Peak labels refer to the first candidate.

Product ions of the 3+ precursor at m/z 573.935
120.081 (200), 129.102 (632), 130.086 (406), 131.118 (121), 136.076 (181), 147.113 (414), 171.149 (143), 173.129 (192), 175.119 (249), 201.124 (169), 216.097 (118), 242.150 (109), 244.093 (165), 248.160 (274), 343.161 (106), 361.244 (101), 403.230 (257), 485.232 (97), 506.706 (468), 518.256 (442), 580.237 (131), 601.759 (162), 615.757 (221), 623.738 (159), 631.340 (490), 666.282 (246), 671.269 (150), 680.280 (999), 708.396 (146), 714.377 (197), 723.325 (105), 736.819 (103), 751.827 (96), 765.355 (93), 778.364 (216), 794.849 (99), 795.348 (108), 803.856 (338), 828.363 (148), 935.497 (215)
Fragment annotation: 147.11: y1 | 248.16: y2 | 361.24: y3 | 708.40: y6 | 803.86: y14^2 | 201.12: b2 | 129.10: y1-H2O | 130.09: y1-NH3 | 751.83: y13-NH3^2 | 794.85: y14-H2O^2 | 795.35: y14-NH3^2 | 173.13: a2 | 120.08: imm. F
Possible identities:
1. LSQTFPNADFAEITK and a calcium ion in place of two protons (+37.947 Da), position not fixed by the fragments	40%
2. other	60%
Neutral mass: 1718.783 Da

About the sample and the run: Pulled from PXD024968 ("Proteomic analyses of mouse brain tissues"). The sample analysed here came from Mus musculus. Protease used: trypsin. Fragmentation by HCD; spectra measured on Q Exactive HF.